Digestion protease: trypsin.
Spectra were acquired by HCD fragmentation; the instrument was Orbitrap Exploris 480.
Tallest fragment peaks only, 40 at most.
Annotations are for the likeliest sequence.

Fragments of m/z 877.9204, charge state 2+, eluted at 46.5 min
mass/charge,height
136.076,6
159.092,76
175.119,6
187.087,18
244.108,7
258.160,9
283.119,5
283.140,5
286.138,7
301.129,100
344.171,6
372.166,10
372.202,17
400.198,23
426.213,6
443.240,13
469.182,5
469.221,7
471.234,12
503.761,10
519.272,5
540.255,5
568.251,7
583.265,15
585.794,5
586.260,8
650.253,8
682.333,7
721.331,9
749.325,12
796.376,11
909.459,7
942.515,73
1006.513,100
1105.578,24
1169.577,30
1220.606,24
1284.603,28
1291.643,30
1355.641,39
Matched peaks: 175.119 [y1]; 469.221 [y3]; 583.265 [y4]; 682.333 [y5]; 796.376 [y6]; 909.459 [y7]; 1006.513 [y8]; 503.761 [y8^2]; 1169.577 [y9]; 1284.603 [y10]; 1355.641 [y11]; 301.129 [b3]; 400.198 [b4]; 471.234 [b5]; 586.260 [b6]; 749.325 [b7]; 942.515 [y8-CH4SO]; 1105.578 [y9-CH4SO]; 1220.606 [y10-CH4SO]; 1291.643 [y11-CH4SO]; 283.119 [b3-H2O]; 568.251 [b6-H2O]; 372.202 [a4]; 443.240 [a5]; 721.331 [a7]; 244.108 [int GW]; 286.138 [int VAD]; 136.076 [Imm-Y]; 159.092 [Imm-W]
Candidate: GGWVADYPLNVNFM[Oxidation]R
Posterior probability: 99%
Next best: none found
PTMs: oxidation on M14 | Formula: C80H115N21O22S | Mass error: +0.9 ppm | Observed mass: 1753.826 Da | Order not shown by the fragments: G1-W3, F13-M14